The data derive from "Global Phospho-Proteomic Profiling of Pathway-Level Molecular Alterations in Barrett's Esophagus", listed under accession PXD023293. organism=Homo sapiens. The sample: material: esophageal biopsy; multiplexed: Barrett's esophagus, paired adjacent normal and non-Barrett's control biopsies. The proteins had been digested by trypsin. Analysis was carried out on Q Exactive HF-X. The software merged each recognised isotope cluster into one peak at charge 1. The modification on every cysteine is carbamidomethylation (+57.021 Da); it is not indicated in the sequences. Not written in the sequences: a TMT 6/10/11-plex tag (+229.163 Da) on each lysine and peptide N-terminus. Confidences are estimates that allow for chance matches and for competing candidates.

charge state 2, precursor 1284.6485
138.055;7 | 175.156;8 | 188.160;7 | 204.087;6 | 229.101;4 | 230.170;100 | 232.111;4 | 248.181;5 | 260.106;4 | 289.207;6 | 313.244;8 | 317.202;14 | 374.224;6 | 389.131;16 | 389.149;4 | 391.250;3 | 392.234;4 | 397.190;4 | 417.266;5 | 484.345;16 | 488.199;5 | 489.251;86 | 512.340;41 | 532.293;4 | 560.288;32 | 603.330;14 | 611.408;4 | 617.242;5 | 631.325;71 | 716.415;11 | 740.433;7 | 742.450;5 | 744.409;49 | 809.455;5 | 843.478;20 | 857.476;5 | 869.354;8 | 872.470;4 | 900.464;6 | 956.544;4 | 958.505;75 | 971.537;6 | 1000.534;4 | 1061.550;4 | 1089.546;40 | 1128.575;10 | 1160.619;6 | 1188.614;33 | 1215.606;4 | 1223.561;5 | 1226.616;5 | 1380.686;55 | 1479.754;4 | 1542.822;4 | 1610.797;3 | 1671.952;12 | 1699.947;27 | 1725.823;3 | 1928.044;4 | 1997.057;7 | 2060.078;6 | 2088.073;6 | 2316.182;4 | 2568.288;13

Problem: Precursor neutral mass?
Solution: In daltons, 2567.282, from (m/z − 1.00728) × 2.

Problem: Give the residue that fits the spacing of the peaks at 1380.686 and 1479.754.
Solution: A difference of 99.068 is observed; it matches valine (V), residue mass 99.068.

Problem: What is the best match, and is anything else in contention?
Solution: SGDAAIVDMVPGKPMCVESF
Confidence: 0.99

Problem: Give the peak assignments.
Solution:
229.101: PM internal
230.170: whole tag
232.111: CV-CO internal
260.106: CV internal
289.207: a1
317.202: b1
374.224: b2
389.131: PMC internal
389.149: CVE internal
488.199: PMCV internal
489.251: b3
512.340: PGK internal
532.293: a4
560.288: b4
603.330: a5
611.408: VPGK internal
617.242: PMCVE internal
631.325: b5
716.415: a6
740.433: PGKPM internal
744.409: b6
843.478: b7
869.354: y7
900.464: PGKPMC internal
958.505: b8
1061.550: a9
1089.546: b9
1160.619: a10
1188.614: b10
1226.616: y8
1380.686: y10
1479.754: y11
1610.797: y12
1671.952: a13
1699.947: b13
1725.823: y13
1928.044: b15
2060.078: a16
2088.073: b16
2316.182: b18
2568.288: p

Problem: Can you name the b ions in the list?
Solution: b1, b2, b3, b4, b5, b6, b7, b8, b9, b10, b13, b15, b16 and b18.

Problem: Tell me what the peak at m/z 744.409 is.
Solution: m/z 744.409 is b6: the first 6 residues (SGDAAI), charge 1+.

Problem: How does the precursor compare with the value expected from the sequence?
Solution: theoretical_mz=1284.6493; error=-0.6 ppm.